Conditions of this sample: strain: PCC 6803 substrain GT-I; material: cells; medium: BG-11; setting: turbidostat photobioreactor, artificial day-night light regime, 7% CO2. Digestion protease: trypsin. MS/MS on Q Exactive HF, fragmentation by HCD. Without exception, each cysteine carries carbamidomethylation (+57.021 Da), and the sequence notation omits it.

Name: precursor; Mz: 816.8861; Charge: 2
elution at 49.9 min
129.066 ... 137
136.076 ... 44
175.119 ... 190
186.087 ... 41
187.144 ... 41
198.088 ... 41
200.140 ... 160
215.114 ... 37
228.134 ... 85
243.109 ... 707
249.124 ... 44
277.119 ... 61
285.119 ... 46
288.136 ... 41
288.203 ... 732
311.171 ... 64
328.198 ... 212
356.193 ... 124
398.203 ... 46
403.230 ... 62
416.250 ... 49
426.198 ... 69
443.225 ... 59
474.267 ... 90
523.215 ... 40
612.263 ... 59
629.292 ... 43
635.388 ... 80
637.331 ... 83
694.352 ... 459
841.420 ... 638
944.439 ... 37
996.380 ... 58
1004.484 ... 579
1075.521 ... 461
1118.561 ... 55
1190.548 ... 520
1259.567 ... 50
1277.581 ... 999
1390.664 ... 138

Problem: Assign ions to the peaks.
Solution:
175.119 → y1
288.203 → y2
403.230 → y3
474.267 → y4
637.331 → y5
694.352 → y6
841.420 → y7
1004.484 → y8
1075.521 → y9
1190.548 → y10
1277.581 → y11
1390.664 → y12
129.066 → b2
243.109 → b3
356.193 → b4
443.225 → b5
629.292 → b7
1259.567 → y11-H2O
426.198 → b5-NH3
612.263 → b7-NH3
215.114 → a3
328.198 → a4
186.087 → internal AN
200.140 → internal NL-CO
228.134 → internal NL
136.076 → immonium Y

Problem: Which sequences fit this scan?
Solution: GANLSDAYFGYADLR
Certainty: 99%